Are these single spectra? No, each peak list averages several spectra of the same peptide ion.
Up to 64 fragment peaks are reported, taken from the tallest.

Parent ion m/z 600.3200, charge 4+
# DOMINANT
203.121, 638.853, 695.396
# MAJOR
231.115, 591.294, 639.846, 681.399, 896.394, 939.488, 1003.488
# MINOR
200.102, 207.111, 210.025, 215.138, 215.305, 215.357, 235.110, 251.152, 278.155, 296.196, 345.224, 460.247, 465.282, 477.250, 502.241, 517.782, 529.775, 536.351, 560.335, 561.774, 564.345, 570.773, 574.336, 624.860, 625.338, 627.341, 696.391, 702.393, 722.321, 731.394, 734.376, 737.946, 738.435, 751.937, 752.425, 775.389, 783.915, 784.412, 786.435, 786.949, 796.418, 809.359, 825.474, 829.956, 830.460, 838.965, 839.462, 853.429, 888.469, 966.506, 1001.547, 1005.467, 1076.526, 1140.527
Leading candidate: IEIRDVRPPAELISSMNAQMK, 99%
Modifications: none
Formula: C102H176N30O32S2
Ions assigned: 215.138 (a2); 278.155 (y2); 477.250 (y4); 561.774 (y10²⁺); 574.336 (b10²⁺); 591.294 (y5); 627.341 (b5); 638.853 (b11²⁺); 695.396 (b12²⁺); 722.321 (y6); 751.937 (b13²⁺); 786.435 (b14-H2O²⁺); 786.949 (b14-NH3²⁺); 809.359 (y7); 829.956 (b15-H2O²⁺); 830.460 (b15-NH3²⁺); 838.965 (b15²⁺); 839.462 (b15²⁺ iso1); 896.394 (y8)

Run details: The sample material stems from Escherichia coli. Fragmentation method: HCD.